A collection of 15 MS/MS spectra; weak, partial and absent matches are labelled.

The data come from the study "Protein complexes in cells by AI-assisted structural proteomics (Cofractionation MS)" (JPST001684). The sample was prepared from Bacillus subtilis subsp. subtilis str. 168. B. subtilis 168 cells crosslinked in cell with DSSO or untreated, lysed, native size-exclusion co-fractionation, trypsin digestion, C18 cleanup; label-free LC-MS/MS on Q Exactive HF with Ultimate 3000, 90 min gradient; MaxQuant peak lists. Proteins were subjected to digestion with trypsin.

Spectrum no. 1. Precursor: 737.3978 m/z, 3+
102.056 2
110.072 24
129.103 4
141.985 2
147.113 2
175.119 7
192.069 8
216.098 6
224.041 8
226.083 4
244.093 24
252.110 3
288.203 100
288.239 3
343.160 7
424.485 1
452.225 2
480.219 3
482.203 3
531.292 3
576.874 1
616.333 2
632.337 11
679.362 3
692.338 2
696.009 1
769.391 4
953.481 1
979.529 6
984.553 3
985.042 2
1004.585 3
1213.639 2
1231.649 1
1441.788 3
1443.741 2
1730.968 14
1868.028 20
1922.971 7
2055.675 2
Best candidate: NEVHNAVRPTLPLHTAGDIR, probability 0.90
Mods: none
Calculated mass: 2209.1716 Da
Share of listed intensity explained: 84%
Protein: DNA methyltransferase A (dnmA, O31504)
Taxon: Bacillus subtilis
Residues the ladder does not order: N1-E2, N5-L11, P12-L13, A16-D18
Annotation: imm(E) (102.056) | imm(H) (110.072) | y1 (175.119) | a2 (216.098) | b2-18 (226.083) | b2 (244.093) | int. HN (252.110) | y2 (288.203) | b3 (343.160) | b8-17^2 (452.225) | b4 (480.219) | y5 (531.292) | b11^2 (616.333) | y6 (632.337) | y7 (769.391) | b18-17^2 (953.481) | y9 (979.529) | b11-18 (1213.639) | b11 (1231.649) | b13 (1441.788) | y16 (1730.968) | y17 (1868.028) | b18 (1922.971)

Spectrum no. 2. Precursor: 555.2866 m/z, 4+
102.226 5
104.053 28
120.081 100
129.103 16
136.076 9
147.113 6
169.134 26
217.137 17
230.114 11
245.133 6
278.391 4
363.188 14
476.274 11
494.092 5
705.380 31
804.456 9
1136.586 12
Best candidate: IMIAGHLDEVGFMVTQITDK, probability 0.90
Mods: none
Calculated mass: 2217.1174 Da
Share of listed intensity explained: 84%
Protein: Putative aminopeptidase YsdC (ysdC, P94521)
Taxon: Bacillus subtilis
Residues the ladder does not order: I1-M2, I3-G11, F12-M13, T15-Q16, T18-D19
Annotation: imm(M) (104.053) | imm(F) (120.081) | y1-18 (129.103) | y1 (147.113) | a2 (217.137) | int. TQ (230.114) | b2 (245.133) | y3 (363.188) | y4 (476.274) | y6 (705.380) | y7 (804.456) | b11 (1136.586)

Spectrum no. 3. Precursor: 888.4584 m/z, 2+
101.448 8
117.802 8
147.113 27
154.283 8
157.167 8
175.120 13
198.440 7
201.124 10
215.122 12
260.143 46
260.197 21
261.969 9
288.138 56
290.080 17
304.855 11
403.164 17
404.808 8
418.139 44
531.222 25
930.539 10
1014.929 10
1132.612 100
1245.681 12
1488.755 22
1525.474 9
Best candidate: IC[+71.0371]DQISDSILDEILK, probability 0.90
Protein: S-adenosylmethionine synthase (metK, P54419)
Taxon: Bacillus subtilis
Annotation: y1 (147.113) | int. IS (201.124) | a2 (260.143) | y2 (260.197) | b2 (288.138) | int. C[+71.0371]D (290.080) | b3 (403.164) | int. C[+71.0371]DQ (418.139) | b4 (531.222) | y8 (930.539) | y10 (1132.612) | y11 (1245.681)

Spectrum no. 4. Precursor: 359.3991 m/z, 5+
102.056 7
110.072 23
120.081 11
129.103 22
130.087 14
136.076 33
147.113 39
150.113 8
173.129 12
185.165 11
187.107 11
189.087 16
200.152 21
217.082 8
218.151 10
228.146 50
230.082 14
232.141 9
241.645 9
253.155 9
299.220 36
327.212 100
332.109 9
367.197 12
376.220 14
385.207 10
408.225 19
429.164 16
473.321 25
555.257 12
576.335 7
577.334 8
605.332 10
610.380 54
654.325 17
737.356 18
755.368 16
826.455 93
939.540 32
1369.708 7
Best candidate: RAVPSEDVLSEHLGRK, probability 0.99
Mods: none
Calculated mass: 1791.9591 Da
Share of listed intensity explained: 71%
Protein: DNA polymerase I (polA, O34996)
Taxon: Bacillus subtilis
Residues the ladder does not order: R1-A2, S5-D7, S10-E11, L13-R15
Annotation: imm(E) (102.056) | imm(H) (110.072) | y1-18 (129.103) | y1-17 (130.087) | y1 (147.113) | int. SE-28 (189.087) | a2 (200.152) | int. SE (217.082) | b2 (228.146) | a3 (299.220) | b3 (327.212) | int. SED (332.109) | int. PSED (429.164) | y4 (473.321) | y5 (610.380) | b7-18 (737.356) | b7 (755.368) | y7 (826.455) | y8 (939.540) | y12 (1369.708)

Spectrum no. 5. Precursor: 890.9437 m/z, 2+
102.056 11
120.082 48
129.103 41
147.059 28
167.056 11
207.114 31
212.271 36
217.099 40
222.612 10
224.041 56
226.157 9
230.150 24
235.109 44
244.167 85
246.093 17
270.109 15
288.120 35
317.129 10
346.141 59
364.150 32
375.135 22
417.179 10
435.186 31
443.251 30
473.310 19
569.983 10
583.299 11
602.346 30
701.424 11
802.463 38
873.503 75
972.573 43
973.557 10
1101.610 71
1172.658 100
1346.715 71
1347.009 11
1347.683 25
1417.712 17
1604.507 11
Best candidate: FSEAC[+71.0371]AEVATVETKPK, probability 0.90
Protein: Translation initiation factor IF-3 (infC, P55872)
Taxon: Bacillus subtilis
Annotation: imm(E) (102.056) | imm(F) (120.082) | y1-18 (129.103) | a2 (207.114) | b2-18 (217.099) | y2-18 (226.157) | int. TK (230.150) | b2 (235.109) | y2 (244.167) | int. AC[+71.0371] (246.093) | int. SEA-18 (270.109) | int. SEA (288.120) | int. AC[+71.0371]A (317.129) | b3-18 (346.141) | b3 (364.150) | int. EAC[+71.0371] (375.135) | b4-18 (417.179) | b4 (435.186) | y4 (473.310) | y5 (602.346) | y6 (701.424) | y7 (802.463) | y8 (873.503) | y9 (972.573) | y10 (1101.610) | y11 (1172.658) | y12 (1346.715) | y13 (1417.712)

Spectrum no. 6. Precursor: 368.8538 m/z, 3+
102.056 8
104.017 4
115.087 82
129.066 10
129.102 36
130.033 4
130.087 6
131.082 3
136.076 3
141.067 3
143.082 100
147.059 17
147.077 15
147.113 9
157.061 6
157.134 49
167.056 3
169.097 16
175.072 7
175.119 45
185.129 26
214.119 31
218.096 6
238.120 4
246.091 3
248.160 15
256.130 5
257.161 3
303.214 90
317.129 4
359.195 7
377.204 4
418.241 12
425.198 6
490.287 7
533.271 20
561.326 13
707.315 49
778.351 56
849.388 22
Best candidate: IAAAAC[+71.0371]DDKR, probability 0.90
Protein: Ribosomal silencing factor RsfS (rsfS, P54457)
Taxon: Bacillus subtilis
Annotation: int. AA-28 (115.087) | int. AA (143.082) | a2 (157.134) | y1 (175.119) | b2 (185.129) | int. AAA (214.119) | int. AC[+71.0371]-28 (218.096) | int. AC[+71.0371] (246.091) | y2 (303.214) | int. AAC[+71.0371] (317.129) | y3 (418.241) | y7^2 (425.198) | y4 (533.271) | y5 (707.315) | y6 (778.351) | y7 (849.388)

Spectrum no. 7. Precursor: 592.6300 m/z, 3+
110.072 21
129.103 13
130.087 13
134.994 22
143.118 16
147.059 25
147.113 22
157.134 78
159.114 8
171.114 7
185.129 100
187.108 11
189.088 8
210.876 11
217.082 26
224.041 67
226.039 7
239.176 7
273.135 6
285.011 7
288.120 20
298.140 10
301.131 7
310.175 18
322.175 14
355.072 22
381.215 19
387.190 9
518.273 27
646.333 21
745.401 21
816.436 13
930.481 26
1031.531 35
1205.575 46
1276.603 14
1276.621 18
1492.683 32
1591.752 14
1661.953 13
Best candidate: IAVSEAC[+71.0371]TNAVQHAYK, probability 0.90
Protein: Serine-protein kinase RsbW (rsbW, P17904)
Taxon: Bacillus subtilis
Annotation: imm(H) (110.072) | y1-18 (129.103) | y1-17 (130.087) | int. AV-28 (143.118) | y1 (147.113) | a2 (157.134) | int. VS-28 (159.114) | int. AV (171.114) | b2 (185.129) | int. VS (187.108) | int. SE-28 (189.088) | int. SE (217.082) | int. SEA (288.120) | y2 (310.175) | y3 (381.215) | int. AVSE (387.190) | y4 (518.273) | y5 (646.333) | y6 (745.401) | y7 (816.436) | y8 (930.481) | y9 (1031.531) | y10 (1205.575) | y11 (1276.603) | y13 (1492.683) | y14 (1591.752)

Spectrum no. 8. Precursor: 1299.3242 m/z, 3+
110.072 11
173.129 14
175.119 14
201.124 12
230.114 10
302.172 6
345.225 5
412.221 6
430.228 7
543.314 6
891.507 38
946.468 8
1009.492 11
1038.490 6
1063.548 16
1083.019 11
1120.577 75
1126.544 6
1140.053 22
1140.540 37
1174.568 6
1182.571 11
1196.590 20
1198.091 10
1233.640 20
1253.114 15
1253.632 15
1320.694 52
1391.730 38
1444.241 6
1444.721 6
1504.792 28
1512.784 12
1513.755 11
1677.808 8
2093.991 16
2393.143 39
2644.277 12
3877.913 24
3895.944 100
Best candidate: SLTQLAEEHGFTVVNQHSDANIIASIGGDGTFLQAVR, probability 0.99
Mods: none
Calculated mass: 3894.9500 Da
Share of listed intensity explained: 70%
Protein: NAD kinase 2 (nadK2, O34934)
Taxon: Bacillus subtilis
Residues the ladder does not order: S1-L2, A6-H9, G10-V14, N15-H17, S18-D19, S25-I26, G28-D29, G30-Q34, A35-V36
Annotation: imm(H) (110.072) | a2 (173.129) | y1 (175.119) | b2 (201.124) | int. TQ (230.114) | b3 (302.172) | y3 (345.225) | b4-18 (412.221) | b4 (430.228) | b5 (543.314) | y8 (891.507) | b17^2 (946.468) | b9 (1009.492) | b19-18^2 (1038.490) | y10 (1063.548) | b20^2 (1083.019) | y11 (1120.577) | b21^2 (1140.053) | b22^2 (1196.590) | b23^2 (1253.114) | y13 (1320.694) | y14 (1391.730) | y28^2 (1444.241) | b14 (1512.784) | b19 (2093.991) | precursor (3895.944)

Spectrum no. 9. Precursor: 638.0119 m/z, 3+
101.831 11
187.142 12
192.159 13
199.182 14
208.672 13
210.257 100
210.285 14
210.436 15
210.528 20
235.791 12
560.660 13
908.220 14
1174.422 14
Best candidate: VNM[+15.9949]TGTAVYSETRILKI, probability 0.25; other, probability 0.75
Annotation: y3^2 (187.142)

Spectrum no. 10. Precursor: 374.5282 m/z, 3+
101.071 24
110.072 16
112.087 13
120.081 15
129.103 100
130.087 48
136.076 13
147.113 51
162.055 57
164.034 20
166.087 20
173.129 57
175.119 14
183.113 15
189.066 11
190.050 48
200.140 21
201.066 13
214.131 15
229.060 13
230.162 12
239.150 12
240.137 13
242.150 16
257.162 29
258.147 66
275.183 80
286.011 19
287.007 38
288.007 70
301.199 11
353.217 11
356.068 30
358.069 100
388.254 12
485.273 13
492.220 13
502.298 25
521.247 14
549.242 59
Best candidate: no reliable match

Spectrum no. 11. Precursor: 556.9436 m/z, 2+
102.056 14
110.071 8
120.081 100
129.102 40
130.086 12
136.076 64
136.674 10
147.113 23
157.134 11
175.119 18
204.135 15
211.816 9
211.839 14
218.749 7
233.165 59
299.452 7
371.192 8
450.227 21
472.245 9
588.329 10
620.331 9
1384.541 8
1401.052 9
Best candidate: none found

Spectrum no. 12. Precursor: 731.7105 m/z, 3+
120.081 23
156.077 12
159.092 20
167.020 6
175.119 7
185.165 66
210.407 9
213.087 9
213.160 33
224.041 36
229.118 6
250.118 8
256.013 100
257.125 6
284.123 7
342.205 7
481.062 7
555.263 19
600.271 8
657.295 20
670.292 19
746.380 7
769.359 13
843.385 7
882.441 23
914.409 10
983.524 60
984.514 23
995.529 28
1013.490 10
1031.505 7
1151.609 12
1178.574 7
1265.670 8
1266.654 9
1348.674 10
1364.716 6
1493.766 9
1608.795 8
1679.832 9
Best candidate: [-17.0265]-QNTFQLNDLNKAFIDLSTK, probability 0.25; other, probability 0.75
Annotation: imm(F) (120.081) | y3-18^2 (159.092) | y17^2 (984.514) | y12 (1364.716)

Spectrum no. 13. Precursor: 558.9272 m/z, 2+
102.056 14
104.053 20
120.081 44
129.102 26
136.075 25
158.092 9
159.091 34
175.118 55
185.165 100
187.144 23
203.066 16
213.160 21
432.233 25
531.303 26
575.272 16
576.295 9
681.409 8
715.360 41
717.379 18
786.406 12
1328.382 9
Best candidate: unknown

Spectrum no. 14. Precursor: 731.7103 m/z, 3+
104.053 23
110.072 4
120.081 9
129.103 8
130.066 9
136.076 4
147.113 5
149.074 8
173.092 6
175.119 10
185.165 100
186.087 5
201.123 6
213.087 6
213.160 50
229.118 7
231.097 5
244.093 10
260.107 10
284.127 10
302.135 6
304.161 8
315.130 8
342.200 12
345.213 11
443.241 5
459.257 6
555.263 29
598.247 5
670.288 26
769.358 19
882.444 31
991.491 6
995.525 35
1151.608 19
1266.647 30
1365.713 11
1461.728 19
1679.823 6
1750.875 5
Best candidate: no confident match

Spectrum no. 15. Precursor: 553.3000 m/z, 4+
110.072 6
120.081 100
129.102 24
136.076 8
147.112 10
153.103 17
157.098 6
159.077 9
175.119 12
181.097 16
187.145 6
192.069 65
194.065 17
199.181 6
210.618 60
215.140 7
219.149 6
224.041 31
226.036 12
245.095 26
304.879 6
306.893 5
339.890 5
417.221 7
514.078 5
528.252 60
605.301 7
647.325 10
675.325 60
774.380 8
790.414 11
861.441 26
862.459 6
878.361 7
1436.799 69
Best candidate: unidentified